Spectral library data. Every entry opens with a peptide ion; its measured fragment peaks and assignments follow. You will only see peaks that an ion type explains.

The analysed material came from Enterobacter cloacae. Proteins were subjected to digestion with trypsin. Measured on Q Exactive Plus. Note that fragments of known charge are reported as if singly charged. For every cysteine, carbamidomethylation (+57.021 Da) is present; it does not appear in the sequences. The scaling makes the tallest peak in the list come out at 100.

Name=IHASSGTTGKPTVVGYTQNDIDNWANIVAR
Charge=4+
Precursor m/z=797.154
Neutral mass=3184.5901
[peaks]
246.1565(17) = y2
251.1508(46) = b2
298.1740(12) = PTV internal
322.1884(17) = b3
345.2232(28) = y3
458.3103(9) = y4
572.3541(36) = y5
643.3907(82) = y6
697.3796(13) = b15^2
755.3688(15) = b8
778.9087(16) = b16^2
829.4691(46) = y7
926.4882(7) = y8-NH3
940.4866(18) = b10
943.5114(39) = y8
1007.9901(11) = b20^2
1041.5159(18) = y9-NH3
1058.5402(100) = y9
1171.6212(21) = y10
1237.6530(12) = b13
1286.6556(15) = y11
1336.7269(18) = b14
1400.6887(13) = y12
//
Confidence: 99%